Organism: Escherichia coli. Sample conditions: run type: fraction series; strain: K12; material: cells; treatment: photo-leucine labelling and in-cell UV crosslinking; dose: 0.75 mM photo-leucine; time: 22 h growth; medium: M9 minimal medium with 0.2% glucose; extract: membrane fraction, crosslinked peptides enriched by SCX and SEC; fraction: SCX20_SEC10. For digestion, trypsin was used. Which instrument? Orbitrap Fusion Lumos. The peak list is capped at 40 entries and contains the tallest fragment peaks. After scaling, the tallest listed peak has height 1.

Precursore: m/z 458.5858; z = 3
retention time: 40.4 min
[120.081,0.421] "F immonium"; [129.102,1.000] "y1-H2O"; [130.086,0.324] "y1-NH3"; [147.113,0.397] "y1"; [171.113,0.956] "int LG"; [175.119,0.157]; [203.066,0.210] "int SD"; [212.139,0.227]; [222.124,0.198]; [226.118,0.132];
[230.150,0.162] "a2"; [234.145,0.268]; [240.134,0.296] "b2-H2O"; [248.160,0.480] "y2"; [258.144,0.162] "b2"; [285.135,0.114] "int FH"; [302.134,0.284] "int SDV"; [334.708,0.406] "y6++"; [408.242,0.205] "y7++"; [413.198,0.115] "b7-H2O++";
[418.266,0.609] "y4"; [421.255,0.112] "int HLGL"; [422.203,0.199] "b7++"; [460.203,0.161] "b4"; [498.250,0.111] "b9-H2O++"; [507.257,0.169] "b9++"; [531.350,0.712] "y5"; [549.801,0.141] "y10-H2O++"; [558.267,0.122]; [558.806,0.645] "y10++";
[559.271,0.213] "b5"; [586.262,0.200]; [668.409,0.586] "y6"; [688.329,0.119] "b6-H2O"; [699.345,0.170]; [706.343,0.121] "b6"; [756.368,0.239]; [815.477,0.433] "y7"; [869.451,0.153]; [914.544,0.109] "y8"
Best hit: [Acetyl]-SKSDVFHLGLTK, probability 0.99
Modifications: acetylation on the N-terminus; Calculated monoisotopic mass: 1372.7351 Da; Precursor mass error: +0.4 ppm; Explained intensity: 84%; Cleavages seen: 9 of 11; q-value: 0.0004; Neutral mass: 1372.736 Da; Residues the ladder does not order: S1-K2, S3-D4